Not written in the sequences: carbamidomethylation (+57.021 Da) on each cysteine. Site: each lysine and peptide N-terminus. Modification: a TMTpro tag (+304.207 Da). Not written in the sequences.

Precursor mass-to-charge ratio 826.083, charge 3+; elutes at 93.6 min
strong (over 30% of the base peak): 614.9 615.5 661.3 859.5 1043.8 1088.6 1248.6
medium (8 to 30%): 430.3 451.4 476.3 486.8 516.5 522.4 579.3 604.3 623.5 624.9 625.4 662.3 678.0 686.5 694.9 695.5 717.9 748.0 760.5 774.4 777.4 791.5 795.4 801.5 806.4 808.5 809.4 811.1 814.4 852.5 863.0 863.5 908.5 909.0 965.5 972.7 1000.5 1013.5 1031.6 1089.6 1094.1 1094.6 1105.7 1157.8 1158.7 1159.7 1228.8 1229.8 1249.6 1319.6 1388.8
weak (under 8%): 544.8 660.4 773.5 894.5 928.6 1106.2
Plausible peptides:
- DLGGIVLANACGPCIGQWDR [0.99]
Chemical formula: C100[13C]7H171N29[15N]2O32S2; Calculated monoisotopic mass: 2475.2323 Da; Bonds covered: 11 of 19; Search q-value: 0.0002; From protein: Aconitate hydratase, mitochondrial (ACO2, Q99798); Residues: 438-457; Taxon: Homo sapiens; Observed mass: 2475.227 Da; Order not shown by the fragments: D1-I5, V6-A8, P13-C14, D19-R20
Matched peaks: 476.3 y3+, 516.5 y8++, 544.8 y9++, 604.3 y4+, 614.9 b10++, 624.9 y10++, 660.4 y11++, 661.3 y5+, 662.3 y5+ 13C, 694.9 b11++, 760.5 b5+, 774.4 y6+, 908.5 b15++, 972.7 y18++ or b7+, 1031.6 y8+, 1043.8 b8+, 1088.6 y9+, 1089.6 y9+ 13C, 1094.1 b18++, 1157.8 b9+, 1228.8 b10+, 1229.8 b10+ 13C, 1248.6 y10+, 1249.6 y10+ 13C, 1319.6 y11+, 1388.8 b11+

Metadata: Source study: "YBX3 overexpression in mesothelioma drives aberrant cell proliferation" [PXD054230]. Material from Homo sapiens was analysed. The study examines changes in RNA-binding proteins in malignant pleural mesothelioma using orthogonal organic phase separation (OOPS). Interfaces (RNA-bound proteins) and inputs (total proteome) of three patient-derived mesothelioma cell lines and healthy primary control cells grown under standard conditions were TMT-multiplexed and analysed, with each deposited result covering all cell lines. The sample: material: cultured cells; extract: OOPS interface (RNA-bound proteins); mixed conditions: mesothelioma patient-derived cell lines 7T, 8T, 13T and healthy primary control cells. The protein sample was treated with trypsin for digestion. Fragmentation was carried out by CID, with Orbitrap Fusion Lumos as the instrument. The fragment scans are low resolution (about ±0.5 m/z).